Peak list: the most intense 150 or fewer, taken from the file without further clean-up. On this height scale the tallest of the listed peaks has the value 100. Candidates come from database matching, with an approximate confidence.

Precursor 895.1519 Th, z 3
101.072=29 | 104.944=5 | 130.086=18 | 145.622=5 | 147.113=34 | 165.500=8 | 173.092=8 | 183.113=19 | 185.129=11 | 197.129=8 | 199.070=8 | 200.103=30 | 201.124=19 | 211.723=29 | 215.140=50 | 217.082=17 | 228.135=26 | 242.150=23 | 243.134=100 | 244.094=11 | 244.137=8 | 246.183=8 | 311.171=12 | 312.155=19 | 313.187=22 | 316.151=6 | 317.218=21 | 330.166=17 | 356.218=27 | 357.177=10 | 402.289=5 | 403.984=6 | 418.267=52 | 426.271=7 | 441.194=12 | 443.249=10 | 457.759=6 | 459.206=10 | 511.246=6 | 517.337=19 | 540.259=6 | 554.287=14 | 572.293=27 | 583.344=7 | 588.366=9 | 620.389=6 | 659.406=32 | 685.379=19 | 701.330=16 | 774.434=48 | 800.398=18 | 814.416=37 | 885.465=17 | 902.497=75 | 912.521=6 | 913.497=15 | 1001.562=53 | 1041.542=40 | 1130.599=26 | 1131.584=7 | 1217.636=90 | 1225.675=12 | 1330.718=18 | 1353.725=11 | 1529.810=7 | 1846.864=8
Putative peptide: IELSEIEVQLAQLSEVQDAAVTAVK [99%]
Calculated monoisotopic mass: 2682.4327 Da
Bond coverage: 23 of 24
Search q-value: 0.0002
Annotation: y1 at 147.113, y2 at 246.183, y3 at 317.218, y4 at 418.267, y5 at 517.337, y6 at 588.366, y7 at 659.406, y8 at 774.434, y9 at 902.497, y10 at 1001.562, y11 at 1130.599, y12 at 1217.636, y13 at 1330.718, y15 at 1529.810, b2 at 243.134, b3 at 356.218, b4 at 443.249, b5 at 572.293, b6 at 685.379, b7 at 814.416, b8 at 913.497, b9 at 1041.542, b11 at 1225.675, b12 at 1353.725, y1-NH3 at 130.086, y4-NH3²⁺ at 201.124, y9-NH3 at 885.465, b5-H2O at 554.287, a2 at 215.140, int TA at 173.092, int LA at 185.129, int SE-H2O at 199.070, int AQ at 200.103, int SE at 217.082, int VQ at 228.135, int QL at 242.150, int QD at 244.094, int ELS-H2O at 312.155, int QLA at 313.187, int SEV at 316.151, int ELS at 330.166, int EVQ at 357.177, int LAQL at 426.271, int ELSE at 459.206, immonium Q at 101.072, b2+i at 244.137

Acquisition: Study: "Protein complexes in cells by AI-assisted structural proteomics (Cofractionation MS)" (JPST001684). The specimen is from Bacillus subtilis subsp. subtilis str. 168. Sample conditions: strain: 168. The peptides result from digestion with trypsin. Note that the instrument was Q Exactive.